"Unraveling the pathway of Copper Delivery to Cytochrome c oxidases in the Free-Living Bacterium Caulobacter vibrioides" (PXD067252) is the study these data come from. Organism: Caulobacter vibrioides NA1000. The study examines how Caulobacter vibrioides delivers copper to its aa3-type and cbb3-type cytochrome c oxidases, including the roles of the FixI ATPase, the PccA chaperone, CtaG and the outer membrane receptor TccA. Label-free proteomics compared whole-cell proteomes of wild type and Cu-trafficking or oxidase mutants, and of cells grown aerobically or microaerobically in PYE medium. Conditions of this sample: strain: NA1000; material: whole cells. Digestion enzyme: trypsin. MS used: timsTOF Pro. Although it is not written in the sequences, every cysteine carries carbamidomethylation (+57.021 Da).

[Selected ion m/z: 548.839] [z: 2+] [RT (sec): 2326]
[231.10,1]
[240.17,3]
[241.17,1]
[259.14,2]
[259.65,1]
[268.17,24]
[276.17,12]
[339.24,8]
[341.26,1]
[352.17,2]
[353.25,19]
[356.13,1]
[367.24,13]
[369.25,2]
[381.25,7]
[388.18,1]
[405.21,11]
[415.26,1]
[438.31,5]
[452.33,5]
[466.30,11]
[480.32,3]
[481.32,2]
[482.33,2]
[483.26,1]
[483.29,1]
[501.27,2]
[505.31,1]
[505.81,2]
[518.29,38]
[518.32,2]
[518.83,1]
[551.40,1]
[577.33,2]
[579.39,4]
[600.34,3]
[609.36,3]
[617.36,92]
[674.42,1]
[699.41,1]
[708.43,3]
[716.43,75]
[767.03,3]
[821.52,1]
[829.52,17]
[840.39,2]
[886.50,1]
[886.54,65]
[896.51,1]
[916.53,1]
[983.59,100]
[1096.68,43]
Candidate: LPGLVVIETR, very high
PTMs: none | Calculated mass: 1095.6652 Da | Share of listed intensity explained: 92% | Bond coverage: 8 of 9 | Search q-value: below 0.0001 | From protein: N-succinylarginine dihydrolase 1 (astB1, Q9AAL4) | Location: 273-282 | Order not shown by the fragments: T9-R10
Annotated peaks: [(231.10, "internal ET"), (240.17, "a3"), (259.14, "y2-NH3"), (268.17, "b3"), (276.17, "y2"), (353.25, "a4"), (367.24, "internal PGLV"), (369.25, "internal GLVV"), (381.25, "b4"), (388.18, "y3-NH3"), (405.21, "y3"), (415.26, "y7^2+"), (452.33, "a5"), (466.30, "internal PGLVV"), (480.32, "b5"), (483.29, "y9-H2O^2+"), (501.27, "y4-NH3"), (518.29, "y4"), (579.39, "b6"), (600.34, "y5-NH3"), (617.36, "y5"), (699.41, "y6-NH3"), (716.43, "y6"), (829.52, "y7"), (886.54, "y8"), (983.59, "y9"), (1096.68, "precursor")]